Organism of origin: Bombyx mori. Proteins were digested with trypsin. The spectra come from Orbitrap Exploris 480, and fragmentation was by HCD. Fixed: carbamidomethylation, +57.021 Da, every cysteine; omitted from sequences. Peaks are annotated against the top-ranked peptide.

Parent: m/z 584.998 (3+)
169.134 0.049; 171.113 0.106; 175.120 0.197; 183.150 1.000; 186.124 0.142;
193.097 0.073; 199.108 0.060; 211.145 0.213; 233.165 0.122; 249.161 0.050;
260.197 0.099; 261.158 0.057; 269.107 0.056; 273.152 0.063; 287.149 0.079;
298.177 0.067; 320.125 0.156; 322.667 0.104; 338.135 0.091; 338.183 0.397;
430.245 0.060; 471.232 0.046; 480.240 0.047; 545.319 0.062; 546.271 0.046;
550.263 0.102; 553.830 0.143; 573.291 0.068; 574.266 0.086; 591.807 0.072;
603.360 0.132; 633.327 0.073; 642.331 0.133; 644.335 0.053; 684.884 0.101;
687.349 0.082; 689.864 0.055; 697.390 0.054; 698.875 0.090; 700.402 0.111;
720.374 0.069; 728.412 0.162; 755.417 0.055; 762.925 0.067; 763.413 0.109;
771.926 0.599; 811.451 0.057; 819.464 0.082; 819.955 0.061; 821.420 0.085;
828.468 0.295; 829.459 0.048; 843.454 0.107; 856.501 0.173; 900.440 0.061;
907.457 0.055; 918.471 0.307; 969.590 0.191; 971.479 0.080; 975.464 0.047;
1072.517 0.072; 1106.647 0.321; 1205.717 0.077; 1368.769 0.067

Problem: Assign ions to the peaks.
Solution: y2 +LK at 260.197 | y6 at 700.402 | y7 +R at 856.501 | y8 +I at 969.590 | y9 +H at 1106.647 | y9^2+ at 553.830 | y10 +V at 1205.717 | y10^2+ at 603.360 | y11 +Y at 1368.769 | y11^2+ at 684.884 | y12^2+ +S at 728.412 | y13^2+ +S at 771.926 | y14^2+ +L at 828.468 | b2 +PL at 211.145 | b3 +S at 298.177 | y9-NH3^2+ at 545.319 | y13-H2O^2+ at 762.925 | y13-NH3^2+ at 763.413 | y14-H2O^2+ at 819.464 | y14-NH3^2+ at 819.955 | a2 at 183.150 | SSY-H2O internal at 320.125 | SSY internal at 338.135

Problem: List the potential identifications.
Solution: PLSSYVHIRPQNTLK
Estimated confidence: 0.99

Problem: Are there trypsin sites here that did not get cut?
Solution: The peptide contains none.